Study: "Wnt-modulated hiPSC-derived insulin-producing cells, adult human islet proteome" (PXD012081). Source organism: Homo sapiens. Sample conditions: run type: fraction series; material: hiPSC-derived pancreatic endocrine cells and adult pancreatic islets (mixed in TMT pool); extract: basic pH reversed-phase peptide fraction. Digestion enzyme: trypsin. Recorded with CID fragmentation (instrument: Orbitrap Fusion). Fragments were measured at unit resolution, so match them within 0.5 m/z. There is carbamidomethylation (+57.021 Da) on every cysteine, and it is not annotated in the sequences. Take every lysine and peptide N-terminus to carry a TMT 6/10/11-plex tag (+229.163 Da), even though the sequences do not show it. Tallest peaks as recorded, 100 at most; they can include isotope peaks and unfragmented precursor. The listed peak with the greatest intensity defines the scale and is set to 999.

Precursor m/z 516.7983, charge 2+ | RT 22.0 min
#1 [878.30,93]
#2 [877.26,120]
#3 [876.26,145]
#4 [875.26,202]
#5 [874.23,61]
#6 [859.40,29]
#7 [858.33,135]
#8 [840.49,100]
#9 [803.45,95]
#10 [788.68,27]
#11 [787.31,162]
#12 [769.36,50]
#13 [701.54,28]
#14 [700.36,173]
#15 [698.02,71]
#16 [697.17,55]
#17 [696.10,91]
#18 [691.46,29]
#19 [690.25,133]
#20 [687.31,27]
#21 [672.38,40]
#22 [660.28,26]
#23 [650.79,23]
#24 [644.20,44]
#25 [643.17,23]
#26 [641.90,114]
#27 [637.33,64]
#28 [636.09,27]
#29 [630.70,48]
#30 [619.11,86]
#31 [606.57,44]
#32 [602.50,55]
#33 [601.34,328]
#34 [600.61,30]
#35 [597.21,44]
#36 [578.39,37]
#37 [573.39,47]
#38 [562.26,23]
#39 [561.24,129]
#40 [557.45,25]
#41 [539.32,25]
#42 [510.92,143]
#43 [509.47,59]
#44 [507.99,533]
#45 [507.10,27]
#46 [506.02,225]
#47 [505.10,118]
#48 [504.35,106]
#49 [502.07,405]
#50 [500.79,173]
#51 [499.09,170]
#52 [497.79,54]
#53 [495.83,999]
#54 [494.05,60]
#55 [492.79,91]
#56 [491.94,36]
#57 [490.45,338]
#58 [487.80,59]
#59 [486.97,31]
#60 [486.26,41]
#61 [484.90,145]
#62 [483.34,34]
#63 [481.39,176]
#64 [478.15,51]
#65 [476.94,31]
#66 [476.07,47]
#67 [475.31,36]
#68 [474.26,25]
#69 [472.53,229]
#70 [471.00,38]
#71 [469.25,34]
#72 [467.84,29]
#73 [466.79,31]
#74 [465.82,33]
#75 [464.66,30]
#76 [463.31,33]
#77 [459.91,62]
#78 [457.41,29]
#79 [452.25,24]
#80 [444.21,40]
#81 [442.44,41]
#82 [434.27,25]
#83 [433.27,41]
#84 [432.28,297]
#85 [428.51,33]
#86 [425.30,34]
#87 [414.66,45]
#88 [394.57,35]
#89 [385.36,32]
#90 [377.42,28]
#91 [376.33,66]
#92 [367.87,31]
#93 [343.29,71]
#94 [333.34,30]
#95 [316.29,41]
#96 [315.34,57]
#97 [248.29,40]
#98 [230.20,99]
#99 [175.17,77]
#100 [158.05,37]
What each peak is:
175.17,y1
432.28,y4
561.24,y5
690.25,y6
343.29,b1
601.34,b3
700.36,b4
787.31,b5
858.33,b6
769.36,b5-H2O
840.49,b6-H2O
444.21,a2
573.39,a3
507.99,p-H2O²⁺
433.27,y4 iso1
562.26,y5 iso1
602.50,b3 iso1
701.54,b4 iso1
859.40,b6 iso1
Leading candidate: IEEVSAR (almost certain, 99%)
Precursor mass error: +0.6 ppm
Explained intensity: 27%
Cleavages seen: 6 of 6
Protein match: DNA ligase 1 (LIG1, P18858)
Stretches of unproven order: none